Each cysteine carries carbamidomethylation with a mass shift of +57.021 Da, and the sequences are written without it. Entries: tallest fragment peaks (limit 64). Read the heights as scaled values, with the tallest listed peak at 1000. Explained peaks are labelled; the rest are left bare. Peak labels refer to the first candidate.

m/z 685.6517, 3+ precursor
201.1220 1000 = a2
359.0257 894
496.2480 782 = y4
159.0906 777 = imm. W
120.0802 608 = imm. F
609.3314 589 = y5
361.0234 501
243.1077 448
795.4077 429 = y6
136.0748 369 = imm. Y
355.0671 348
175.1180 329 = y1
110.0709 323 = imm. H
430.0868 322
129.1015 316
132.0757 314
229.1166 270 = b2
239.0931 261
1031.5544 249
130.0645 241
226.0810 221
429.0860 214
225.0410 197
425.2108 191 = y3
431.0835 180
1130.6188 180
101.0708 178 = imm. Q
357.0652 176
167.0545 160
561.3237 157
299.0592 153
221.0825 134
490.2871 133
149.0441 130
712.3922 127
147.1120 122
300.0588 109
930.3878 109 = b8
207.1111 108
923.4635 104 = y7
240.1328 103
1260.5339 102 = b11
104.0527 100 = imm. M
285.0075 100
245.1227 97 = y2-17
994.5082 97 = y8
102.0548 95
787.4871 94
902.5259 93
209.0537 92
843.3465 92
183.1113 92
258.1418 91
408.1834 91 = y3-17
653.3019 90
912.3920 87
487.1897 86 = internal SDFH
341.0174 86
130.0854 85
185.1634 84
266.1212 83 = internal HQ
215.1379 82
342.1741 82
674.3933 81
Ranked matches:
* DLSDFHQSMAQWLAYSR (confidence 99%)
Modifications: none
Formula: C91H131N25O28S
Theoretical neutral mass: 2053.9316 Da
Precursor error: +0.8 ppm
Intensity explained: 46%
Bond coverage: 9 of 16
From protein: Protein unc-13 homolog D (UNC13D, Q70J99)
Protein positions: 343-359
Protein's organism: Homo sapiens

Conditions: Material from Homo sapiens was analysed. Conditions of this sample: material: peripheral blood mononuclear cells; treatment: inflammatory stimulation; extract: cytoplasmic protein fraction; method: Q Exactive, shotgun LC-MS/MS. The proteins had been digested by trypsin. The data were collected using HCD fragmentation.